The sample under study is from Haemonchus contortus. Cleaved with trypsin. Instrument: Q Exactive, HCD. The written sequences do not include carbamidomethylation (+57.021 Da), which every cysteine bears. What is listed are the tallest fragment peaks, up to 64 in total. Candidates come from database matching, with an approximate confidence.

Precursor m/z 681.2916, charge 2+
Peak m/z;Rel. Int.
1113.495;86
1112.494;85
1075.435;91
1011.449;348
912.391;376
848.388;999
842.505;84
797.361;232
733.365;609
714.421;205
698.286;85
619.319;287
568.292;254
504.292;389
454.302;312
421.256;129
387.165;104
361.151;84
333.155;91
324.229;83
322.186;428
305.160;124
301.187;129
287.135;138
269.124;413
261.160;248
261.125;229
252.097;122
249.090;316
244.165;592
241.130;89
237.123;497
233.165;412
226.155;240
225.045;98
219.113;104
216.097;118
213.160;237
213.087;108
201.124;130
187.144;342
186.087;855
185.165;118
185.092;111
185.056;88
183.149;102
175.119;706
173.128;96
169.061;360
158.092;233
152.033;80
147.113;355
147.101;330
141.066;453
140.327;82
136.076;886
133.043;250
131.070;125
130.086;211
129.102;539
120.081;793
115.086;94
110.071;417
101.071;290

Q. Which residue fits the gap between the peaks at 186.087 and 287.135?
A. Observed difference: 101.048. Matching residue: threonine (T). Residue mass: 101.048.

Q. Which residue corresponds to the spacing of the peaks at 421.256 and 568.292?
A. The two peaks differ by 147.036; this matches methionine (M) with oxidation, residue mass 147.035.

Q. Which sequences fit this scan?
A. ANTYDNDM[Oxidation]VFR
Posterior probability: 99%

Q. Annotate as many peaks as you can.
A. 120.081 (immonium F); 136.076 (immonium Y); 158.092 (a2); 169.061 (b2-17); 175.119 (y1); 186.087 (b2); 269.124 (b3-18); 287.135 (b3); 305.160 (y2-17); 322.186 (y2); 333.155 (y5-18^2); 421.256 (y3); 504.292 (y4-64); 568.292 (y4); 619.319 (y5-64); 733.365 (y6-64); 797.361 (y6); 848.388 (y7-64); 912.391 (y7); 1011.449 (y8-64); 1112.494 (y9-64); 1113.495 (y9-64 13C)

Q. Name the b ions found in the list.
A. b2 and b3.

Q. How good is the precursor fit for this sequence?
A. Referenced to the computed m/z of 681.2932, the error is -2.3 ppm.

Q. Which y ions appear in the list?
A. y1, y2, y3, y4, y6 and y7.